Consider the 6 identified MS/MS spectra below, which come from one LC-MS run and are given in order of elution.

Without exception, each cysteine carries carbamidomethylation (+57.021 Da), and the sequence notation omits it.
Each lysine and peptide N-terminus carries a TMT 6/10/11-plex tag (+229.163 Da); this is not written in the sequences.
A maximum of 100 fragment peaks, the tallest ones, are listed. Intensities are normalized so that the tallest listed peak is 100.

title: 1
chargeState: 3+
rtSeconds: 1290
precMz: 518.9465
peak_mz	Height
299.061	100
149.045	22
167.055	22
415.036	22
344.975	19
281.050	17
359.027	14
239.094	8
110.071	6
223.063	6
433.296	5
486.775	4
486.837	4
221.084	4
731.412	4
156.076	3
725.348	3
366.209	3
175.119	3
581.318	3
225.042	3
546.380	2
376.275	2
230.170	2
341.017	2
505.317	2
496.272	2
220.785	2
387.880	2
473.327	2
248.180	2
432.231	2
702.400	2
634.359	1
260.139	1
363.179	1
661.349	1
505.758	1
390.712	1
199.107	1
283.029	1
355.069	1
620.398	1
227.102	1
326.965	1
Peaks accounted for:
- intact tag, 230.170
- y4^2, 366.209
- y1, 376.275
- y2, 505.317
- y3, 634.359
- b4-64, 661.349
- b4, 725.348
- y4, 731.412
Shortlist:
1) M[+15.9949]YQGVPEEK (0.90)
Calculated mass: 1553.8165 Da

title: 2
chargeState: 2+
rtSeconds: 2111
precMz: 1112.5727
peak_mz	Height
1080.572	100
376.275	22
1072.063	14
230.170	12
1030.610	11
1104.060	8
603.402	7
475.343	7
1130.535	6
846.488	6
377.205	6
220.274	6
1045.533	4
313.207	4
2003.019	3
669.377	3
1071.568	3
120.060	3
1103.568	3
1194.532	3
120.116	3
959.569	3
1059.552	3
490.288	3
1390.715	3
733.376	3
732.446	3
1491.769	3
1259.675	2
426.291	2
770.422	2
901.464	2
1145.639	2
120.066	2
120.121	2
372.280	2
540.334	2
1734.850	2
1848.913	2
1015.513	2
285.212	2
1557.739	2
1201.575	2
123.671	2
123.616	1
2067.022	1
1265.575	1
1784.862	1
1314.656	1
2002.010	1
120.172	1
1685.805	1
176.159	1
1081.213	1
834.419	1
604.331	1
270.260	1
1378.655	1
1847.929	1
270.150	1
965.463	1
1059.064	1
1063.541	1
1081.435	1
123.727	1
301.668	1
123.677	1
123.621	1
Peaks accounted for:
- intact tag, 230.170
- y1, 376.275
- b1, 377.205
- b2-64, 426.291
- y2, 475.343
- b2, 490.288
- b3-64, 540.334
- y3, 603.402
- b3, 604.331
- b4-64, 669.377
- y4, 732.446
- b4, 733.376
- b5-64, 770.422
- b5, 834.419
- y5, 846.488
- b6-64, 901.464
- y6, 959.569
- b6, 965.463
- b7-64, 1015.513
- y7, 1030.610
- prec-64^2, 1080.572
- prec-18^2, 1103.568
- prec-17^2, 1104.060
- b8-64, 1130.535
- y8, 1145.639
- b8, 1194.532
- b9-64, 1201.575
- y9, 1259.675
- b9, 1265.575
- b10-64, 1314.656
- b10, 1378.655
- y10, 1390.715
- y11, 1491.769
- b12-64, 1557.739
- b13-64, 1685.805
- y13, 1734.850
- b14-64, 1784.862
- y14, 1847.929
Shortlist:
1) M[+15.9949]LNETMNDALNEQVK (0.99)
Calculated mass: 2223.1281 Da

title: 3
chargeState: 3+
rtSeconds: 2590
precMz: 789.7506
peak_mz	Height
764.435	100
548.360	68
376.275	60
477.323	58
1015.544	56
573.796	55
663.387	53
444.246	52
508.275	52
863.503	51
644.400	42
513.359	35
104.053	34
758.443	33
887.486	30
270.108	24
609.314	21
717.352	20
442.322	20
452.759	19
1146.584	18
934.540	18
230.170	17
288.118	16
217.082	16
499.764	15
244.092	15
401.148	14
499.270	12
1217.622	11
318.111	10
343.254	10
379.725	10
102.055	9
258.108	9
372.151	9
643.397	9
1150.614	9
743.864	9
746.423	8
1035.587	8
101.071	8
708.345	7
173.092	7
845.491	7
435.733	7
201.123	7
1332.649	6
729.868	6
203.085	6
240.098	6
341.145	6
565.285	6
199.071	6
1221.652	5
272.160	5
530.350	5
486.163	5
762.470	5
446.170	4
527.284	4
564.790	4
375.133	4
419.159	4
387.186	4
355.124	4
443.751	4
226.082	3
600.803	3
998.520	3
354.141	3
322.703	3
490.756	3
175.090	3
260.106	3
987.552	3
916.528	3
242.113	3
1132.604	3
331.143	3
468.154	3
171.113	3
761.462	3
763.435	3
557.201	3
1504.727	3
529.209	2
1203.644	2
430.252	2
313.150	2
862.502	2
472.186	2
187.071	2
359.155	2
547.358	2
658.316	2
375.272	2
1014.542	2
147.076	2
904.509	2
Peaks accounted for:
- Imm-Q, 101.071
- Imm-E, 102.055
- Imm-M, 104.053
- int. VA, 171.113
- int. TA, 173.092
- int. AM-28, 175.090
- int. AD, 187.071
- int. DT-18, 199.071
- int. VT, 201.123
- int. AM, 203.085
- int. DT, 217.082
- int. NE-18, 226.082
- intact tag, 230.170
- int. EQ-18, 240.098
- int. NE, 244.092
- int. EQ, 258.108
- int. QM, 260.106
- int. ADT-18, 270.108
- int. TAV, 272.160
- int. ADT, 288.118
- int. MAD, 318.111
- int. QMA, 331.143
- b1, 343.254
- int. NEQ-18, 354.141
- int. ADTA, 359.155
- int. NEQ, 372.151
- int. MNE, 375.133
- y1, 376.275
- int. DTAV, 387.186
- int. MADT, 419.159
- b2, 442.322
- int. AMNE, 446.170
- y2, 477.323
- b3, 513.359
- y3-18, 530.350
- y3, 548.360
- b4, 644.400
- y4, 663.387
- y5-18, 746.423
- b5, 758.443
- y5, 764.435
- y6-18, 845.491
- y6, 863.503
- b6, 887.486
- y7-18, 916.528
- y7, 934.540
- a7, 987.552
- b7-17, 998.520
- b7, 1015.544
- y8, 1035.587
- y9-18, 1132.604
- b8, 1146.584
- y9, 1150.614
- y10-18, 1203.644
- b9, 1217.622
- y10, 1221.652
- b10, 1332.649
- b12, 1504.727
Shortlist:
1) IVAMNEQMADTAVTDATK (0.99)
Calculated mass: 2366.2227 Da

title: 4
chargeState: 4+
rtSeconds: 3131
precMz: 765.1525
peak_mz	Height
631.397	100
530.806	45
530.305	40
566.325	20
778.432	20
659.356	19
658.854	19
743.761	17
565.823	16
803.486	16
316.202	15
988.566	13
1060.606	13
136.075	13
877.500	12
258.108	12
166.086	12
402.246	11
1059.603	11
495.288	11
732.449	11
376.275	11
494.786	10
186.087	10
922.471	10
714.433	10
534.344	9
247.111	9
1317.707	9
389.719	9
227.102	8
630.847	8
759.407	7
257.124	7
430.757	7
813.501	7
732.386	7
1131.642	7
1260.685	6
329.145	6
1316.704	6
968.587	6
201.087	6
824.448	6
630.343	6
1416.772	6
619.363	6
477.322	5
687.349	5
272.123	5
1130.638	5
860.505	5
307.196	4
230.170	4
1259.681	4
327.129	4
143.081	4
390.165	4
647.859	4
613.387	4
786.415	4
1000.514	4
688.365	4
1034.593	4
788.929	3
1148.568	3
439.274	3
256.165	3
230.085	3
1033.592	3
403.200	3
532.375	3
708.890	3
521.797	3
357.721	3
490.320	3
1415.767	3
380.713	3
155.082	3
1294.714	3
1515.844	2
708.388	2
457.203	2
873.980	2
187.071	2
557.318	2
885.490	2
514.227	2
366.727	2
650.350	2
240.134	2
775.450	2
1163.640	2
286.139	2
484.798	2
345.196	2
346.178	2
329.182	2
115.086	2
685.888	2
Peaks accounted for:
- Imm-Y, 136.075
- intact tag, 230.170
- y2, 532.375
- y10^2, 658.854
- y10^2 13C, 659.356
- b4, 688.365
- y11^2, 732.386
- b5, 759.407
- y12^2, 788.929
- y13^2, 824.448
- y14^2, 873.980
- b6, 922.471
- b8, 1148.568
- y10, 1316.704
- y10 13C, 1317.707
Shortlist:
1) ESLEAYPEYVALFPVAESDADKR (0.90)
Calculated mass: 3056.5748 Da
Probable second peptide in the scan: FLELAGQAAEGVVM[+15.9949]PGTK/3 at m/z 764.76, with y1 376.275, y2 477.322, b2 490.320, y3 534.344, b3 619.363, y4 631.397, b4 732.449, y5 778.432, b5 803.486, b6 860.505, y6 877.500, b7 988.566, y8 1033.592, b8 1059.603, b9 1130.638, b10 1259.681, b12 1415.767

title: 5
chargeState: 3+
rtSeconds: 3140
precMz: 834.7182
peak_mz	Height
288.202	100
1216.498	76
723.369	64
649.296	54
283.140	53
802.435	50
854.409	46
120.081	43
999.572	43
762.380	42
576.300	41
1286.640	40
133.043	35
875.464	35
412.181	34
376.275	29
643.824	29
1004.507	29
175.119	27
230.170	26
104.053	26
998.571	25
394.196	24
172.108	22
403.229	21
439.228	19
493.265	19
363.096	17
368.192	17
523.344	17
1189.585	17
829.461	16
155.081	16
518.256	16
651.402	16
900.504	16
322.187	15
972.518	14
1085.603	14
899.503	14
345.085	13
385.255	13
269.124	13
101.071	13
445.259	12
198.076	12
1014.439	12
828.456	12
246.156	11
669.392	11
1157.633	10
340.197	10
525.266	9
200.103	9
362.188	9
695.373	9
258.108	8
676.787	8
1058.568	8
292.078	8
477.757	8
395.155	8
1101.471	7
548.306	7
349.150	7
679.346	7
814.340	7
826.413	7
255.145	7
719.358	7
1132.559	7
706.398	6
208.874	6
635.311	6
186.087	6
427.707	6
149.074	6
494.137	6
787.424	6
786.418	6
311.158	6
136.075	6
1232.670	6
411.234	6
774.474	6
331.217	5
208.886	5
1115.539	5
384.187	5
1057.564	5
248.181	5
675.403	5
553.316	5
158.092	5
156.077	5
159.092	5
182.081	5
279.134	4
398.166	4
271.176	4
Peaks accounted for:
- Imm-Q, 101.071
- Imm-M, 104.053
- Imm-F, 120.081
- Imm-C(cam), 133.043
- int. PG, 155.081
- y1-17, 158.092
- y1, 175.119
- int. GQ, 186.087
- intact tag, 230.170
- int. QE, 258.108
- y2-17, 271.176
- int. PGQ, 283.140
- y2, 288.202
- int. MC, 292.078
- b1, 331.217
- int. CSD-18, 345.085
- int. CSD, 363.096
- int. DPGQ, 398.166
- y3, 403.229
- int. PGQE, 412.181
- b2, 445.259
- int. MCSD, 494.137
- y4, 518.256
- int. PGQEL, 525.266
- a3, 548.306
- b3, 576.300
- y11-17^2, 635.311
- y11^2, 643.824
- y5, 649.296
- a4, 695.373
- b4, 723.369
- y6, 762.380
- a5, 826.413
- b5, 854.409
- y7, 875.464
- y8, 1004.507
- b6, 1014.439
- b7, 1101.471
- y9-17, 1115.539
- y9, 1132.559
- y10, 1189.585
- b8, 1216.498
- y11, 1286.640
Shortlist:
1) TNMFMCSDPGQELIMDDLR (0.99)
Calculated mass: 2501.1262 Da

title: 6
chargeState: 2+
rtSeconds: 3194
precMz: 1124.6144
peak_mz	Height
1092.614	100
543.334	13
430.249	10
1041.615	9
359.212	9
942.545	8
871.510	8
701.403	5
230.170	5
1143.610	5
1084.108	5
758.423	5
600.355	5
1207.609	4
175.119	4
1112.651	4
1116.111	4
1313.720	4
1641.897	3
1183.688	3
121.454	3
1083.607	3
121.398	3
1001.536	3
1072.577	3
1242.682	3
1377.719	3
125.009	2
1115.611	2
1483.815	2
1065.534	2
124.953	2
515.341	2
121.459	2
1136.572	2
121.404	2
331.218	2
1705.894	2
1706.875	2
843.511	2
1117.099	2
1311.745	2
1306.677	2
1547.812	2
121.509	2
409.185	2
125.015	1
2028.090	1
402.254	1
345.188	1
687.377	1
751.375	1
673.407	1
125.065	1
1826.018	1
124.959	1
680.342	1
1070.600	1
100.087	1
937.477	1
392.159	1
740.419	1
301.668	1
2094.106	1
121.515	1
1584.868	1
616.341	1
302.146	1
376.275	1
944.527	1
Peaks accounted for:
- y1, 175.119
- intact tag, 230.170
- a1, 331.218
- y3-64, 345.188
- b1, 359.212
- y3-17, 392.159
- a2, 402.254
- y3, 409.185
- b2, 430.249
- a3, 515.341
- b3, 543.334
- b4, 600.355
- y6-64, 616.341
- a5, 673.407
- y6, 680.342
- y7-64, 687.377
- b5, 701.403
- b6-18, 740.419
- y7, 751.375
- b6, 758.423
- a7, 843.511
- b7, 871.510
- y9, 937.477
- b8, 942.545
- y11-64, 1001.536
- b9, 1041.615
- y11, 1065.534
- y12-64, 1072.577
- prec-64^2, 1092.614
- b10, 1112.651
- prec-18^2, 1115.611
- prec-18^2 13C, 1116.111
- y12, 1136.572
- y13-64, 1143.610
- b11, 1183.688
- y13, 1207.609
- y14-64, 1242.682
- y14, 1306.677
- b13, 1311.745
- y15-64, 1313.720
- y15, 1377.719
- y17-64, 1483.815
- y17, 1547.812
- y18-64, 1584.868
- y19-64, 1641.897
- y19, 1705.894
- y21-64, 1826.018
Shortlist:
1) EALGTGLAVAAGASVASALSM[+15.9949]R (0.99)
Calculated mass: 2247.2096 Da

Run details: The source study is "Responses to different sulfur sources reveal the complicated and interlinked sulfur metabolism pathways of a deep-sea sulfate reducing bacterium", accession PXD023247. The sample was prepared from Oceanidesulfovibrio marinus. Experimental condition: run type: fraction series; strain: CS1; material: cells. Proteolysis: trypsin. Mass spectrometer Q Exactive Plus, fragmentation HCD.